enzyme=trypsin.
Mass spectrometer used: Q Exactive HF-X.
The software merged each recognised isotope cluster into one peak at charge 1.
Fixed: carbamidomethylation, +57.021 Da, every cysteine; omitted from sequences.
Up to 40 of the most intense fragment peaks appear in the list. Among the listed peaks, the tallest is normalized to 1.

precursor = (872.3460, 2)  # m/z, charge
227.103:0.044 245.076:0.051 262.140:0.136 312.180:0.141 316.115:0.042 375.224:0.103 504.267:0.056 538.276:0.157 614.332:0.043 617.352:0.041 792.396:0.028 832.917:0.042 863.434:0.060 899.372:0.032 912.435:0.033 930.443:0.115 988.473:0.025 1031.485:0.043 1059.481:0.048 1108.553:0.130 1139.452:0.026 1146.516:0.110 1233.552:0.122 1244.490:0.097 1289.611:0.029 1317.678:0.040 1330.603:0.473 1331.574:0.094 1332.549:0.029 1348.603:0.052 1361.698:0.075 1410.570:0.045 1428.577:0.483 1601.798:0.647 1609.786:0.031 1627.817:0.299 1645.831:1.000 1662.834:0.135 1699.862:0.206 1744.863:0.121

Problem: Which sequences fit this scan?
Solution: {"ADEPSSEES(ph)DLEIDK": "99%"}

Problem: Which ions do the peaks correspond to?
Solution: 262.140: y2, 316.115: b3, 375.224: y3, 504.267: y4, 617.352: y5, 899.372: y7, 930.443: y8-H3PO4, 1059.481: y9-H3PO4, 1139.452: y9-H2O, 1146.516: y10-H3PO4, 1233.552: y11-H3PO4, 1244.490: y10, 1330.603: y12-H3PO4, 1410.570: y12-H2O, 1428.577: y12

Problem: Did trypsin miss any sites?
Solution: Count: 0.